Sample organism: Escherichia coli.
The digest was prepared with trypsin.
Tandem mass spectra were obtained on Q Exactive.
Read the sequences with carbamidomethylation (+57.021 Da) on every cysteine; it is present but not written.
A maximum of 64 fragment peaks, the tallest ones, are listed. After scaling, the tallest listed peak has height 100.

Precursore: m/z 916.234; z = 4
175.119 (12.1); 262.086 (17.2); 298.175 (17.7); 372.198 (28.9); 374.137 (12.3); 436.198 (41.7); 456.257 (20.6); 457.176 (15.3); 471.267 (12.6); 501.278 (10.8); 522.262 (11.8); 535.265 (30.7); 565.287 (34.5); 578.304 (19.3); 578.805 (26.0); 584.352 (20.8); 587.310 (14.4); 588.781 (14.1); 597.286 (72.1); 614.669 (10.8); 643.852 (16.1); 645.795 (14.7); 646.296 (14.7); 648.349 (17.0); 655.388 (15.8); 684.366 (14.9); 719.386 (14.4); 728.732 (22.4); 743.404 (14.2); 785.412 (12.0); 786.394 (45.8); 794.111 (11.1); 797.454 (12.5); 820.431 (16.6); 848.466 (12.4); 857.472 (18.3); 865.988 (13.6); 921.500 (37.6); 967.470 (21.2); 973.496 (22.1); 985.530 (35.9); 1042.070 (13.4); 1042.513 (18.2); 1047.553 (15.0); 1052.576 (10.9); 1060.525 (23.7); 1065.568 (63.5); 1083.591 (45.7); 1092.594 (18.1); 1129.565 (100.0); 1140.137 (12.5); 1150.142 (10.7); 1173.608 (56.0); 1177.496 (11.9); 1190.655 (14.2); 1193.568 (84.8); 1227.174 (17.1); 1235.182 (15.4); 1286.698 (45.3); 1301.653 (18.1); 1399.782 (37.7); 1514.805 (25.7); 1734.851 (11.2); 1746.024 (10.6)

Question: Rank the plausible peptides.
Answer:
1. ARLDVSTTESLLIDKAQQLTLTAPEM[+15.9949]TALVGGM[+15.9949]R	confident, 99%

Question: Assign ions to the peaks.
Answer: y1 = 175.119; internal GGM[+15.9949] = 262.086; y4-CH4SO = 372.198; internal PEM[+15.9949] = 374.137; y4 = 436.198; b4 = 456.257; y5-CH4SO = 471.267; y5 = 535.265; y11-CH4SO++ = 565.287; b11-H2O++ = 578.304; b11-H2O++ isotope = 578.805; y6-CH4SO = 584.352; b11++ = 587.310; y11++ = 597.286; b17+++ = 614.669; b12++ = 643.852; y6 = 648.349; y7-CH4SO = 655.388; y7 = 719.386; b20+++ = 728.732; b7 = 743.404; y8 = 820.431; b16-H2O++ = 848.466; b16++ = 857.472; b17++ = 921.500; y9 = 967.470; b9 = 973.496; b18++ = 985.530; b19++ = 1042.070; b10-H2O = 1042.513; b10 = 1060.525; b20-H2O++ = 1083.591; b20++ = 1092.594; y11-CH4SO = 1129.565; b21-H2O++ = 1140.137; b11 = 1173.608; b22-H2O++ = 1190.655; y11 = 1193.568; b23++ = 1235.182; b12 = 1286.698; y13-CH4SO = 1301.653; b13 = 1399.782; b14 = 1514.805